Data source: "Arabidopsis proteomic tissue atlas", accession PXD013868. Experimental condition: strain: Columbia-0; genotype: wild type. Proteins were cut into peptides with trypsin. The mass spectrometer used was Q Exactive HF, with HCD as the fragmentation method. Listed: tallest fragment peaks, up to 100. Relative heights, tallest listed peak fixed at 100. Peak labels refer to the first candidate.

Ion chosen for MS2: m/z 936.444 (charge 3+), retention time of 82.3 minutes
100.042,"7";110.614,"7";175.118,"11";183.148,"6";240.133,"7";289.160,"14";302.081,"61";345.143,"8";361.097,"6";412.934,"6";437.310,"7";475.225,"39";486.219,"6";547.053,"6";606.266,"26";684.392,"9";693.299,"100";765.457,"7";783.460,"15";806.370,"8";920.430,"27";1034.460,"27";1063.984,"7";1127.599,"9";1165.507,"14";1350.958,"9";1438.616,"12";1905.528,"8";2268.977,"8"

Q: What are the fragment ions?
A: y1 (175.118) | y2 (289.160) | y4 (475.225) | y5 (606.266) | y6 (693.299) | y7 (806.370) | y8 (920.430) | y9 (1034.460) | y10 (1165.507) | y13 (1438.616) | b6 (684.392) | b7 (783.460) | b11 (1127.599) | b2-H2O (240.133) | b7-H2O (765.457) | TGAD internal (345.143)

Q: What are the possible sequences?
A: EKLDVVVTGADIESGEMNNISMGENR (confidence 99%)